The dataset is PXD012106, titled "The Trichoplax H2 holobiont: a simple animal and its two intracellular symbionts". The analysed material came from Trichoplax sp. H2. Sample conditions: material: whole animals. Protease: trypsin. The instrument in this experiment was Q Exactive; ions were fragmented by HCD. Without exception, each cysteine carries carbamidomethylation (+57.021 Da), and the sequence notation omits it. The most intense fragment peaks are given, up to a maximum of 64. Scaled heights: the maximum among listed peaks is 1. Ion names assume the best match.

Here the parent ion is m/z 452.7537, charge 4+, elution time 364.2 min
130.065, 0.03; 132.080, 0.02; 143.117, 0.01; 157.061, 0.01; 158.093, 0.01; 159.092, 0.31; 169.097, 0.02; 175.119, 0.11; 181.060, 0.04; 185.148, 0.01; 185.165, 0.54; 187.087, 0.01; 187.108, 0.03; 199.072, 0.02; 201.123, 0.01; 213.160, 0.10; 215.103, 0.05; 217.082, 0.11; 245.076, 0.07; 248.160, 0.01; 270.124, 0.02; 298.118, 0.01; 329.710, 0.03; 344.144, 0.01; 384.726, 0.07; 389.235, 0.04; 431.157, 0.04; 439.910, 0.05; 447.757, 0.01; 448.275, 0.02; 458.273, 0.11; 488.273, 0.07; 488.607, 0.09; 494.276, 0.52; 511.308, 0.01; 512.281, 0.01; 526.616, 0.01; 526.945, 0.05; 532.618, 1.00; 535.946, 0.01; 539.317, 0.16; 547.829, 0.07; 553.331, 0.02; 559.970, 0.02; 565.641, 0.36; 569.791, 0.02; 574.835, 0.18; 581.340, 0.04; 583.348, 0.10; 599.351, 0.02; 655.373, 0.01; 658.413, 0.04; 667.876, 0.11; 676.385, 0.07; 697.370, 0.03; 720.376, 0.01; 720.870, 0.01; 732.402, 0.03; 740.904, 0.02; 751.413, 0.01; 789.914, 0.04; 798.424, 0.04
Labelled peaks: 175.12 = y1 +R; 458.27 = y4 +PSV; 384.73 = y7²⁺ +PGR; 547.83 = y10²⁺ +GLR; 583.35 = y11²⁺ +A; 389.24 = y11³⁺; 676.39 = y12²⁺ +W; 740.90 = y13²⁺ +E; 494.28 = y13³⁺; 798.42 = y14²⁺ +D; 532.62 = y14³⁺; 565.64 = y15³⁺ +V; 213.16 = b2 +IV; 158.09 = y1-NH3; 539.32 = y10-NH3²⁺; 574.84 = y11-NH3²⁺; 667.88 = y12-NH3²⁺; 732.40 = y13-NH3²⁺; 789.91 = y14-NH3²⁺; 185.17 = a2; 169.10 = int. SV-H2O; 187.11 = int. SV; 215.10 = int. VD; 217.08 = int. DE-CO; 245.08 = int. DE; 344.14 = int. VDE; 431.16 = int. DEW; 159.09 = Imm-W
Hits: {"IVDEWAGLRPGRPSVR": "firm"}
Formula: C80H130N26O22; Precursor mass error: +0.2 ppm; Bonds covered: 9 of 15; Precursor neutral mass: 1806.986 Da